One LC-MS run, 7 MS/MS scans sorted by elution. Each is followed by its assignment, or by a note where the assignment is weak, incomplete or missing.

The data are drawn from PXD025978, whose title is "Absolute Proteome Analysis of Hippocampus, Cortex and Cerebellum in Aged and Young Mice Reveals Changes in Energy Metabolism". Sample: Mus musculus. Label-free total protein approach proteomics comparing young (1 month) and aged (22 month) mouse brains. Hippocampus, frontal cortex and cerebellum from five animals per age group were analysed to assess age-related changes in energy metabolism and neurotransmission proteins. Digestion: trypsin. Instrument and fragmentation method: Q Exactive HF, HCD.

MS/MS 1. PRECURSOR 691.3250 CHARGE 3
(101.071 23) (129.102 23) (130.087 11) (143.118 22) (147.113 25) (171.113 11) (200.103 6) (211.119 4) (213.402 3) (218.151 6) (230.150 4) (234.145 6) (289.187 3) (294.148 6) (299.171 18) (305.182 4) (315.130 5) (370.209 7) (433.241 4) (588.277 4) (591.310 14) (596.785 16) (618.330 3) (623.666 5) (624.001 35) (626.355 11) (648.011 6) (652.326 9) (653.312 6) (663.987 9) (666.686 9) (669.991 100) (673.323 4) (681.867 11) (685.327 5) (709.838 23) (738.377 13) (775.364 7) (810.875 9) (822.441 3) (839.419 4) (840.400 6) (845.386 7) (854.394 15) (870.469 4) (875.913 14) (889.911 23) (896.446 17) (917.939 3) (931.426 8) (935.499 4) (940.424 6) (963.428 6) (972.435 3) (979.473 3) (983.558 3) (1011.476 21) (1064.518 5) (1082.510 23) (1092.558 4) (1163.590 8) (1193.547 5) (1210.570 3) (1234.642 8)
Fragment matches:
147.11  y1 +K
294.15  y2 +M[Oxidation]
652.33  b11^2
709.84  b12^2 +D
775.36  b13^2 +M
810.88  b14^2 +A
854.39  b15^2 +S
889.91  b16^2 +A
963.43  b17^2 +M[Oxidation]
129.10  y1-H2O
130.09  y1-NH3
230.15  y2-CH4SO
211.12  b2-NH3
845.39  b15-H2O^2
669.99  parent-CH4SO^3
685.33  parent-H2O^3
101.07  imm Q
Best match: ARLAEQAERYDDMASAM[Oxidation]K - good, 90%
Formula: C84H138N26O31S2; Precursor error: +3.3 ppm; Protein's organism: Mus musculus; Stretches of unproven order: A1-D11

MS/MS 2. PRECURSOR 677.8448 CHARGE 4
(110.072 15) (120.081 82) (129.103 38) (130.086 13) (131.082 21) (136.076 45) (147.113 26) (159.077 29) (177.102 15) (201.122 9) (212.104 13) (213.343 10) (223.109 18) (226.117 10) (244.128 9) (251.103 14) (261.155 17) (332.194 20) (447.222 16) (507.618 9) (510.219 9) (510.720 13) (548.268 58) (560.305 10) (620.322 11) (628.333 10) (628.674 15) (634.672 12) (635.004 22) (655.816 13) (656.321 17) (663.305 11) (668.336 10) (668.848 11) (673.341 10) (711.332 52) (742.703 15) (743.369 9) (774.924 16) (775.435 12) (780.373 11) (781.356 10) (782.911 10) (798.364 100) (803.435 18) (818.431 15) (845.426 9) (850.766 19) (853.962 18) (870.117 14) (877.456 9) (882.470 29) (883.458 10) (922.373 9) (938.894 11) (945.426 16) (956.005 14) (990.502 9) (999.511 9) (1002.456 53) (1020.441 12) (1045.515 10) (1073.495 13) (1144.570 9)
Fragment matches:
147.11  y1 +K
261.16  y2 +N
131.08  y2^2
332.19  y3 +A
447.22  y4 +D
548.27  y5 +T
711.33  y6 +Y
798.36  y7 +S
945.43  y8 +F
1002.46  y9 +G
1073.50  y10 +A
742.70  y21^3
850.77  y24^3 +PNL
159.08  b2 +TG
620.32  b6
782.91  b15^2
818.43  b16^2 +A
853.96  b17^2 +A
882.47  b18^2 +G
956.01  b19^2 +F
999.51  b20^2 +S
129.10  y1-H2O
130.09  y1-NH3
244.13  y2-NH3
990.50  b20-H2O^2
673.34  parent-H2O^4
212.10  int. PN
223.11  int. SY-CO
251.10  int. SY
110.07  imm H
120.08  imm F
136.08  imm Y
Best match: TGPNLHGLFGRKTGQAAGFSYTDANK - firm, 99%
Formula: C119H182N36O37; Precursor error: +1.3 ppm; Protein's organism: Mus musculus; Stretches of unproven order: T1-G2, P3-L5, G7-Q15

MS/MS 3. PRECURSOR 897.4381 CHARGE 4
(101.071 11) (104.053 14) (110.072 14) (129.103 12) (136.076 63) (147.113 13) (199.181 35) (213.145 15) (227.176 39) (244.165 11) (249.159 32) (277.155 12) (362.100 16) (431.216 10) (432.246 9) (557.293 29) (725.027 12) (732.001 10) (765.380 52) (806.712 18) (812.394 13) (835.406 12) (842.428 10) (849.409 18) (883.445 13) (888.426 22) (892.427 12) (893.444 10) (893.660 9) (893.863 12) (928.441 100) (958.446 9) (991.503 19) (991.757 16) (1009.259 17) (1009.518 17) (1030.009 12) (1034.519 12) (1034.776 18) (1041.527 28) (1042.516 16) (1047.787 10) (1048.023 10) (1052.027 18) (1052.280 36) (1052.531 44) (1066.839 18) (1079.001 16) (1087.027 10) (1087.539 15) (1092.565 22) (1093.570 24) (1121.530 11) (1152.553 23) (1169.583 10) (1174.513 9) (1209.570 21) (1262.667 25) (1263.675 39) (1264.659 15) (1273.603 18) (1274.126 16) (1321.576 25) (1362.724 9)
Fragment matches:
147.11  y1 +K
432.25  y4 +GEV
765.38  y7 +GFE
928.44  y8 +Y
1041.53  y9 +I
1169.58  y10 +Q
227.18  b2 +LL
1030.01  b17^2
1087.03  b18^2 +N
725.03  b18^3
1152.55  b19^2 +M
1209.57  b20^2 +N
806.71  b20^3
1273.60  b21^2 +Q
849.41  b21^3
129.10  y1-H2O
199.18  a2
249.16  int. LY-CO
277.16  int. LY
101.07  imm Q
104.05  imm M
110.07  imm H
136.08  imm Y
Best match: LLYPDHFHLLRGNHETDNMNQIYGFEGEVK - good, 90%
Formula: C161H236N44O48S; Precursor error: +3.7 ppm; Protein's organism: Mus musculus; Stretches of unproven order: Y3-D17, G24-E26, G27-V29
Likely interfering peptide: DDMIFEDCGNVPSEPK (2+), giving y2 244.17, b3 362.10, y5 557.29, y11 1174.51, y12 1321.58

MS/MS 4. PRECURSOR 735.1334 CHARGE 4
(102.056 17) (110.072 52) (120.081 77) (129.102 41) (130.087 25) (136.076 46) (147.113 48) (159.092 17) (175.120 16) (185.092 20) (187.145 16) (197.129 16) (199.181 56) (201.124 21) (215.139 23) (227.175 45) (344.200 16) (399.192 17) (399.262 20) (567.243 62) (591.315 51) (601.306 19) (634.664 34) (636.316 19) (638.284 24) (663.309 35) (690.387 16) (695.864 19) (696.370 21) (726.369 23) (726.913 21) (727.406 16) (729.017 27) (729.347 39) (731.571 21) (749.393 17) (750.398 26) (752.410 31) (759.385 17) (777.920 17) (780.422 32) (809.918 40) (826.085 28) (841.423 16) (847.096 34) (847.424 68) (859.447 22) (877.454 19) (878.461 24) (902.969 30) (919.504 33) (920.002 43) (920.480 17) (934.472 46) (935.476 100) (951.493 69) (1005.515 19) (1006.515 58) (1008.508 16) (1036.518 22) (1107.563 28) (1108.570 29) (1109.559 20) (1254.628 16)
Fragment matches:
147.11  y1 +K
591.32  y5
695.86  y12^2
752.41  y13^2 +I
809.92  y14^2 +D
859.45  y15^2 +V
902.97  y16^2 +S
951.49  y17^2 +P
634.66  y17^3
847.10  y23^3
227.18  b2 +IL
399.26  b4 +AT
1036.52  b10
129.10  y1-H2O
130.09  y1-NH3
777.92  y14-CH4SO^2
199.18  a2
567.24  int. PPQED
638.28  int. PPQEDA
102.06  imm E
136.08  imm Y
696.37  y12^2 iso1
847.42  y23^3 iso1
Best match: ILATPPQEDAPSVDIANIRM[Oxidation]PTPPSYK - good, 90%
Formula: C130H209N33O42S; Precursor error: +3.1 ppm; Protein's organism: Mus musculus; Stretches of unproven order: A3-T4, P5-A10, A16-T22, P23-Y26

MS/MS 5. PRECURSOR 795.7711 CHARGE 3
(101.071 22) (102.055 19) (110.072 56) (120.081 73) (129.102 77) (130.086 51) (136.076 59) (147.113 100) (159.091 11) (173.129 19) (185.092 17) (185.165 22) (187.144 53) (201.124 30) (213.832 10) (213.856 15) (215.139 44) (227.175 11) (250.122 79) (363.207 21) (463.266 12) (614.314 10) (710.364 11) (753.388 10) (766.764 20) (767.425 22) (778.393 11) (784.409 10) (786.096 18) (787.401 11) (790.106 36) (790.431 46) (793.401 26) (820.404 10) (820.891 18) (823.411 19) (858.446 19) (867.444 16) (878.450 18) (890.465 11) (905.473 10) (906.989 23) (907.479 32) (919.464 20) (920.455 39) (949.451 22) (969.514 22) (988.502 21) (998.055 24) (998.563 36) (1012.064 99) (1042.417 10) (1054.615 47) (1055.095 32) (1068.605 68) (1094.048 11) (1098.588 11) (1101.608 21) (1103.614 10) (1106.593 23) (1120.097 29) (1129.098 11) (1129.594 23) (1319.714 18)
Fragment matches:
147.11  y1 +K
250.12  y2 +C
363.21  y3 +I
1319.71  y12
766.76  y21^3
185.09  b2 +SP
906.99  b17^2
1012.06  b19^2 +PI
1068.61  b20^2 +I
1120.10  b21^2 +C
129.10  y1-H2O
130.09  y1-NH3
823.41  b8-NH3
1106.59  b11-NH3
790.11  parent-NH3^3
102.06  imm E
120.08  imm F
Best match: SPNGTIRNILGGTVFREPIICK - good, 90%
Formula: C105H177N31O30S; Precursor error: -3.5 ppm; Protein's organism: Mus musculus; Stretches of unproven order: N3-L10, G11-E17, P18-I19

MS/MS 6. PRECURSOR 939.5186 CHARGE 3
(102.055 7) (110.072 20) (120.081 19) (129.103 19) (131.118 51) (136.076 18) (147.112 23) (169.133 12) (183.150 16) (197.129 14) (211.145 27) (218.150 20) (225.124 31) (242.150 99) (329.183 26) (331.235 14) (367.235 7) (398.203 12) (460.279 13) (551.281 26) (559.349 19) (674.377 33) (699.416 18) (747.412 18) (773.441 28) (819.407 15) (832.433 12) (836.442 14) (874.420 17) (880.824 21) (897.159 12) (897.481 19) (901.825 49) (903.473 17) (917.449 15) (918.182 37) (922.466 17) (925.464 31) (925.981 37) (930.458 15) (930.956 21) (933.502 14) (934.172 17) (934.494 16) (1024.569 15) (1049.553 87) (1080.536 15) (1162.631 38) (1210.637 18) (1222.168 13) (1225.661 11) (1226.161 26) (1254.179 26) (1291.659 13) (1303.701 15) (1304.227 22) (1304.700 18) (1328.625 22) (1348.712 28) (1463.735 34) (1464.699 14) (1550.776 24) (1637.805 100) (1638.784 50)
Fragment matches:
147.11  y1 +K
699.42  y6
1024.57  y9 +PID
1210.64  y11 +GE
1225.66  y22^2
1254.18  y23^2 +G
1303.70  y24^2 +V
901.83  y25^3 +P
211.15  b2 +IP
367.24  b4 +VG
747.41  b14^2
129.10  y1-H2O
1222.17  y23-CH4SO^2
183.15  a2
918.18  parent-CH4SO^3
933.50  parent-H2O^3
102.06  imm E
1226.16  y22^2 iso1
Best match: IPVGPETLGRIM[Oxidation]NVIGEPIDERGPIK - good, 90%
Formula: C124H210N34O38S; Precursor error: +2.6 ppm; Protein's organism: Mus musculus; Stretches of unproven order: P5-V14, G16-E17, P18-D20, E21-I25
Likely interfering peptide: LQSSDGEIFEVDVEIAK (2+), giving y2 218.15, b2 242.15, b3 329.18, y3 331.24, y4 460.28, y5 559.35, y6 674.38, y7 773.44, y9 1049.55, y10 1162.63, y13 1463.74

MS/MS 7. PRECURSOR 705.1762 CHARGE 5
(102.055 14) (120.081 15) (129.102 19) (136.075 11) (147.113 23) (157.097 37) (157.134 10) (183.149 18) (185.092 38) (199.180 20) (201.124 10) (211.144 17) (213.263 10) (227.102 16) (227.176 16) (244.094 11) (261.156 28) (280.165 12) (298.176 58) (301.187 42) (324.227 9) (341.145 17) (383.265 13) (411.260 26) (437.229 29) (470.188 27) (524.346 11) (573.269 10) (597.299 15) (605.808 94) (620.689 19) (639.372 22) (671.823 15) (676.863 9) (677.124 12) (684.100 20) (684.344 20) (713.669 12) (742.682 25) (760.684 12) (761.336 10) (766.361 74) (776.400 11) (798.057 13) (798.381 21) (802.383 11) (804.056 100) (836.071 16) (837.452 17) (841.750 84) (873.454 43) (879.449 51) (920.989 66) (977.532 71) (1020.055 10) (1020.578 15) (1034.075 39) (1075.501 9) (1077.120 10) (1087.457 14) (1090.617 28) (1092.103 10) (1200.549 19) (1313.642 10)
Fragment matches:
147.11  y1 +K
301.19  y3 +PG
776.40  y8
873.45  y9 +P
437.23  y9^2
671.82  y13^2
920.99  b18^2
977.53  b19^2 +L
1034.08  b20^2 +I
1090.62  b21^2 +L
129.10  y1-H2O
157.13  a2
324.23  int. ILP
341.15  int. PEN
470.19  int. PENE
573.27  int. PGSSIM
102.06  imm E
120.08  imm F
Best match: IANDIRFLGSGPRSGLGELILPENEPGSSIMPGK - tentative, 60%